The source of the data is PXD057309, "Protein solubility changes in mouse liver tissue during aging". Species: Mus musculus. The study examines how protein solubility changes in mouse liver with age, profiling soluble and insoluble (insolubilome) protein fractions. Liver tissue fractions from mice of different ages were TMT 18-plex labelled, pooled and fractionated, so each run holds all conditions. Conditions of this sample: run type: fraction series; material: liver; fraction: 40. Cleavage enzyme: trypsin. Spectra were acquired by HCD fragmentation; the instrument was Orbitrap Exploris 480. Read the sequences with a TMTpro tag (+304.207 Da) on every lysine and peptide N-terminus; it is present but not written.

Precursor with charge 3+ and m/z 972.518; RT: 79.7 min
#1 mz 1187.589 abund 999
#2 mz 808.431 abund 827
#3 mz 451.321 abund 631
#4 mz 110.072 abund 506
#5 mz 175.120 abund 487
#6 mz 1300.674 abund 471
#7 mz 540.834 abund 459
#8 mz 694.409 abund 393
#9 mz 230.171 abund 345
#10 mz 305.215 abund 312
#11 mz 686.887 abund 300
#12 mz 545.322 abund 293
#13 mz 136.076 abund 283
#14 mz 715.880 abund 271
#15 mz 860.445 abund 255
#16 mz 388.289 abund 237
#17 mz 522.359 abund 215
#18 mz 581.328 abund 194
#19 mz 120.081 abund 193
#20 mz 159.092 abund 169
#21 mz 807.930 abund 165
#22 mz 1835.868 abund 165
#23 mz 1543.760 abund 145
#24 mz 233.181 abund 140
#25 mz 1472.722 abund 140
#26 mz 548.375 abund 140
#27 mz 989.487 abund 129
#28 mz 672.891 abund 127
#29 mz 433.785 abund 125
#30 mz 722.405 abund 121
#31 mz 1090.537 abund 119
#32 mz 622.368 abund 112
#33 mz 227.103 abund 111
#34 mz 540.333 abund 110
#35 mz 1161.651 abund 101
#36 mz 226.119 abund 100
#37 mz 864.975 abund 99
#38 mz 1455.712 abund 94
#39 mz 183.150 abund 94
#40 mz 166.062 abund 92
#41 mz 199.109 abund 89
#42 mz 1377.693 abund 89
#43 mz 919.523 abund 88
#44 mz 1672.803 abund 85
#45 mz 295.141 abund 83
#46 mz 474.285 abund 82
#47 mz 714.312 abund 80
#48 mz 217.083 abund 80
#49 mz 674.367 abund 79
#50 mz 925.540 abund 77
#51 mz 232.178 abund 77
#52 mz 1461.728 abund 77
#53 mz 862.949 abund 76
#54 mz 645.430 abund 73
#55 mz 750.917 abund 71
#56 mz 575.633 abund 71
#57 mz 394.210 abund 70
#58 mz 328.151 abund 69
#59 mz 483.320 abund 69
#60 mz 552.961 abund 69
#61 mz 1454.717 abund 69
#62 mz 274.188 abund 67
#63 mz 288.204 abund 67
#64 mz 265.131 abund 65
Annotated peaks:
mz,ion
136.076,imm Y
159.092,imm W
175.120,y1+
199.109,int(PT)
288.204,y2+
305.215,whole tag
328.151,int(PTE)
433.785,b2++
474.285,y3+
483.320,b3++
540.834,b4++
545.322,y4+
622.368,b5++
674.367,y5+
686.887,b6++
714.312,int(PTEWEA)
722.405,b7++
750.917,b8++
808.431,b9++
860.445,y6+
864.975,b10++
989.487,y7+
1090.537,y8+
1187.589,y9+
1300.674,y10+
1454.717,y12-H2O+
1455.712,y12-H2O+ M+1
1472.722,y12+
1543.760,y13+
1672.803,y14+
1835.868,y15+
Shortlist: {"KEVDYEAGDIPTEWEAWIR": "fairly confident"}
Formula: C121[13C]14H201N27[15N]4O40 | Monoisotopic mass: 2914.4998 Da | Cleavages seen: 17 of 18 | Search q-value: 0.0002 | From protein: NADH dehydrogenase [ubiquinone] 1 alpha subcomplex assembly factor 2 (Ndufaf2, Q59J78) | Measured neutral mass: 2914.532 Da | Stretches of unproven order: K1-E2